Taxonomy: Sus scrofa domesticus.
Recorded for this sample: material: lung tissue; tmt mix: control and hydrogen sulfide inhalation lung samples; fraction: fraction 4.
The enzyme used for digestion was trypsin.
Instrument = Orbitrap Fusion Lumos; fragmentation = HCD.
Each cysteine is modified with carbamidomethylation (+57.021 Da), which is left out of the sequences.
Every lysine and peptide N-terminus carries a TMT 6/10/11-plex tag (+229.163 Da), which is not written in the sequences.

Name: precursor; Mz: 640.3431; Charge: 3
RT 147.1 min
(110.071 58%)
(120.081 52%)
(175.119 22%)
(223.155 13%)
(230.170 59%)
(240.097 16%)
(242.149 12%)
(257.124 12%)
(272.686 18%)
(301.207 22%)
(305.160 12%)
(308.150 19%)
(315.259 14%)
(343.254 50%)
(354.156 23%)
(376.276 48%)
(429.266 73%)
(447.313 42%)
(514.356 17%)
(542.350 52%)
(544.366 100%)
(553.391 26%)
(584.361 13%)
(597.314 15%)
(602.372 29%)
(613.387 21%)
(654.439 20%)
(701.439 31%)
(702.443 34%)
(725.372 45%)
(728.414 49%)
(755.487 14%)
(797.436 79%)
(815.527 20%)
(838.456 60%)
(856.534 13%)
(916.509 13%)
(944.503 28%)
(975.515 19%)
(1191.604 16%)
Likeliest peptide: AQLADS[Dehydrated]FHLQQFFR (prob. 90%)
Modifications: dehydration on S6 | Calculated mass: 1918.0053 Da | Explained intensity: 59% | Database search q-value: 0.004 | Protein: Spectrin alpha chain, non-erythrocytic 1 (SPTAN1, A0A0B8RZ36) | Observed mass: 1918.007 Da | Order not shown by the fragments: Q11-F13
Peaks accounted for: 175.119: y1, 597.314: y4, 725.372: y5, 838.456: y6, 975.515: y7, 1191.604: y9, 301.207: b1, 429.266: b2, 542.350: b3, 613.387: b4, 728.414: b5, 797.436: b6, 944.503: b7, 305.160: y2-NH3, 514.356: a3, 916.509: a7, 242.149: int QL, 257.124: int QQ, 354.156: int S[Dehydrated]FH, 110.071: imm. H, 120.081: imm. F, 230.170: whole tag